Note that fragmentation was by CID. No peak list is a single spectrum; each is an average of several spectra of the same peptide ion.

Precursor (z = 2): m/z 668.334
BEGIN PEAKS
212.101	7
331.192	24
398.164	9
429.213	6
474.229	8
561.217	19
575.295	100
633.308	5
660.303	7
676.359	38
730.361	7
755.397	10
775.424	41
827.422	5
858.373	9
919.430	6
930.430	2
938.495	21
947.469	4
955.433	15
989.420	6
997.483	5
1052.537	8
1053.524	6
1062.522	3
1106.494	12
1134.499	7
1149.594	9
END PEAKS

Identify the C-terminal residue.
The residue is lysine (K).

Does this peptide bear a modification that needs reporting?
No reportable modification.

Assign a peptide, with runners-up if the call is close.
1. ADPNYVMLTPSK - secure, 99%

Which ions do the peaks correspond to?
y3 +PSK at 331.192; y6 +MLT at 676.359; y7 +V at 775.424; y8 +Y at 938.495; y9 +N at 1052.537; y10 +P at 1149.594; y10(2+) at 575.295; b4 at 398.164; b5 +Y at 561.217; b6 +V at 660.303; internal PN at 212.101; internal PNYV at 474.229; y9 isotope at 1053.524

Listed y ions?
y3, y6, y7, y8, y9 and y10.

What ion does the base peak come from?
That peak, m/z 575.295, is y10(2+): the last 10 residues (PNYVMLTPSK), charge 2+.